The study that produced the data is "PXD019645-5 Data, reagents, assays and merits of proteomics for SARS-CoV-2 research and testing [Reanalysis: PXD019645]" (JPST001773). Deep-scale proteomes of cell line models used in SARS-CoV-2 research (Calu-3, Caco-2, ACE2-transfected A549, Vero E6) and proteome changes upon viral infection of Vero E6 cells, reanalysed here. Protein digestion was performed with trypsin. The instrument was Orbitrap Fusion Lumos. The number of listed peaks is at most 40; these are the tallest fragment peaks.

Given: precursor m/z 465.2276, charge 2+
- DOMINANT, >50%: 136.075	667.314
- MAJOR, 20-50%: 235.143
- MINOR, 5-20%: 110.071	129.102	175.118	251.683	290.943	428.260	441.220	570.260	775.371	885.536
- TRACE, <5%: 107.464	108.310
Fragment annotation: 667.314 y5, 136.075 imm(Y), 235.143 a2, 441.220 y3, 570.260 y4, 175.118 y1, 110.071 imm(H)
Best hit: YVPEHER (probable)
Modifications: none
Calculated mass: 928.4403 Da
Intensity explained: 82%
Cleavages seen: 4 of 6
Neutral mass: 928.441 Da
Order taken from the database: Y1-V2, H5-E6